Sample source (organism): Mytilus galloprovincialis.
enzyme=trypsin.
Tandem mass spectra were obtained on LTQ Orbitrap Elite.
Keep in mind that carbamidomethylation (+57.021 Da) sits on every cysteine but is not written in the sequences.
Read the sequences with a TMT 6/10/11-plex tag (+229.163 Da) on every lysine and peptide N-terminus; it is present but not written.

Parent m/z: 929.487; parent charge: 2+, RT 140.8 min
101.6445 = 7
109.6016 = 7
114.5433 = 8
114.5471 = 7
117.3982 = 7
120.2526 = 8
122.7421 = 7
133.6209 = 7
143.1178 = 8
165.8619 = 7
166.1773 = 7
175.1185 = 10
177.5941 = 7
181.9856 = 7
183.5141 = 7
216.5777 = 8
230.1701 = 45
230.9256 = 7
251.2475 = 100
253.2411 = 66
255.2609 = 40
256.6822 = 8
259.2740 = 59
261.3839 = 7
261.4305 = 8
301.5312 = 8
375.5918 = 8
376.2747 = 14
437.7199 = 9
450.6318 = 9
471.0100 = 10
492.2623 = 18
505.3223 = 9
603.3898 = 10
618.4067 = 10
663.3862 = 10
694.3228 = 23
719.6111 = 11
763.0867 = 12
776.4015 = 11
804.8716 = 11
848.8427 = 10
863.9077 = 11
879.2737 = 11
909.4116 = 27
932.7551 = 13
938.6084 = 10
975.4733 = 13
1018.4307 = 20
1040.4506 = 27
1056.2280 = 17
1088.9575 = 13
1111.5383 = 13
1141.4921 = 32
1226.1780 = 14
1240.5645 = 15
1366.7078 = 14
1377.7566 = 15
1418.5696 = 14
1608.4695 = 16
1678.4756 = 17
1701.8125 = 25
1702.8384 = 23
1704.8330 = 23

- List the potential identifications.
  FDSDSQMTVLEK, probability 0.99

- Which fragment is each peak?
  {"y1": 376.27, "y2": 505.32, "y3": 618.41, "y10": 1366.71, "b2": 492.26, "b4": 694.32, "b6": 909.41, "b7": 1040.45, "b8": 1141.49, "b9": 1240.56, "cleaved tag": 230.17}